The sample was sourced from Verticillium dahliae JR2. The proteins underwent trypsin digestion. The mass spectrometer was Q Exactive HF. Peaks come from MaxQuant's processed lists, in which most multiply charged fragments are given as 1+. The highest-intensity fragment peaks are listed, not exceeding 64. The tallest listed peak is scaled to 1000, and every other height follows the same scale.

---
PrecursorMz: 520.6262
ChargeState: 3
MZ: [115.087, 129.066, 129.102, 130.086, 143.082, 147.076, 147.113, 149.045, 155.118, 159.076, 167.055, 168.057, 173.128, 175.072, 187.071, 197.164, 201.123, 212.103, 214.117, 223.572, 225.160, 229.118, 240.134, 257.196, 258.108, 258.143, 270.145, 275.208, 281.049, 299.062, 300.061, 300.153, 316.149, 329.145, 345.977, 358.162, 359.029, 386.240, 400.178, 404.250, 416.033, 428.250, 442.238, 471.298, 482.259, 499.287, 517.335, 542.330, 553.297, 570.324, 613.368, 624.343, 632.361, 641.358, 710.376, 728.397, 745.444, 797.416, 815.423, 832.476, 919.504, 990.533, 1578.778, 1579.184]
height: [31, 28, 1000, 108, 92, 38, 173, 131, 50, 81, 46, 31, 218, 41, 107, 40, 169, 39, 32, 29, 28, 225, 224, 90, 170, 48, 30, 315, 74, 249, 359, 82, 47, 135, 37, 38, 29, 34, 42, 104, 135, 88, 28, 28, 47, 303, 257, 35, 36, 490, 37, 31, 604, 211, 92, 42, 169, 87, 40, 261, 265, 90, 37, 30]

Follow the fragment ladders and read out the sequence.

The 3+ precursor ion, m/z 520.6262, has neutral mass 1558.857 Da.

y-ion series, C-terminus onward, starting at 19.018 (water plus a proton):
y1 147.113: +128.095 = K
y2 275.208: +128.095 = K
y3 404.250: +129.042 = E
y4 517.335: +113.085 = L/I
y5 632.361: +115.026 = D
y6 745.444: +113.083 = L/I
y7 832.476: +87.032 = S
y8 919.504: +87.028 = S
Delta mass, final y ion to intact peptide (MH+): 640.36 = unidentified residues

We read the b series from the N-terminus, starting from a proton (1.007):
b 428.250: +427.243 = unidentified residues
b 499.287: +71.037 = A
b 570.324: +71.037 = A
b 641.358: +71.034 = A
b 728.397: +87.039 = S
b 815.423: +87.026 = S

Together the steps give <gap 427.243>AAASSLDLEKK, with each open stretch written as its mass. L stands for leucine or isoleucine, which have the same mass.

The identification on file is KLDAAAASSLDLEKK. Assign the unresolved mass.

427.243 Da is KLDA, whose residues add up to 427.243.
Calculated mass 1558.857 Da; observed 1558.857 Da.

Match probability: 99%
Annotation:
int(AA-CO): 115.087
y1-H2O: 129.102
y1-NH3: 130.086
int(AA): 143.082
int(SS-CO): 147.076
y1: 147.113
int(AS): 159.076
int(SL-CO): 173.128
int(SS): 175.072
int(DA): 187.071
int(SL): 201.123
int(AAA): 214.117
b2-NH3: 225.160
int(LD): 229.118
int(EK-H2O): 240.134
y2-H2O: 257.196
int(DAA): 258.108
int(EK): 258.143
y2: 275.208
int(LDA): 300.153
int(SLD): 316.149
int(DAAA): 329.145
int(DLE): 358.162
y3-H2O: 386.240
y3: 404.250
b4: 428.250
b5-NH3: 482.259
b5: 499.287
y4: 517.335
a6: 542.330
b6-NH3: 553.297
b6: 570.324
a7: 613.368
y5: 632.361
b7: 641.358
b8-H2O: 710.376
b8: 728.397
y6: 745.444
b9-H2O: 797.416
b9: 815.423
y7: 832.476
y8: 919.504